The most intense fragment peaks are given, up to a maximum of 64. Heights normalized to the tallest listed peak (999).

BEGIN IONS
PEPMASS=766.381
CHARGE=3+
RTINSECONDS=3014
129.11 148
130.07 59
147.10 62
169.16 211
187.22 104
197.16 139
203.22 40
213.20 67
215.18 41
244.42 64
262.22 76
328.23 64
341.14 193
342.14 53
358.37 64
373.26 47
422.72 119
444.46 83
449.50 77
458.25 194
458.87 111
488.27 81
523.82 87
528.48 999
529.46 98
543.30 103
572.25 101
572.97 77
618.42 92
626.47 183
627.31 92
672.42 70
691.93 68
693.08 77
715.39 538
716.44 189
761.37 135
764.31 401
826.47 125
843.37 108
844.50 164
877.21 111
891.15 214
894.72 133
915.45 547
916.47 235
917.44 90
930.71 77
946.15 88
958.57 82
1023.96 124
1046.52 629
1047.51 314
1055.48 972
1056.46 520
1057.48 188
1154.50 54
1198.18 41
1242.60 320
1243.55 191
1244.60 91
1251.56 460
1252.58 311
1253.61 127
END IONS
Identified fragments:
129.11,y1-H2O or b2^2+
147.10,y1
358.37,y7^2+
373.26,a4
458.25,b10^2+
523.82,b11^2+
528.48,y10^2+
543.30,b6
572.25,b12^2+
618.42,y6
626.47,y12^2+
691.93,y13^2+
715.39,y7
716.44,y7 iso1
826.47,b9-H2O or y8-NH3
843.37,y8
844.50,b9
915.45,b10
916.47,b10 iso1
958.57,y9
1046.52,b11
1047.51,b11 iso1
1055.48,y10
1056.46,y10 iso1
1154.50,y11
1242.60,b13
1243.55,b13 iso1
1251.56,y12
1252.58,y12 iso1
Candidates:
- KQSGAAPFGAMPVPDQPPSASEK (99%)
PTMs: none; Formula: C100H157N27O33S; Theoretical neutral mass: 2296.1158 Da; Bonds covered: 11 of 22; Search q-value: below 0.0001

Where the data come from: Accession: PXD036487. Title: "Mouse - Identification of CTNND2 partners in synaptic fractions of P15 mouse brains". Material from Mus musculus was analysed. The sample: strain: Swiss; material: brain synaptic membrane fraction; time: postnatal day 15. Protein cleavage by trypsin. Precursors were fragmented using HCD; instrument: Orbitrap Fusion. MS2 resolution: low (0.5 m/z tolerance).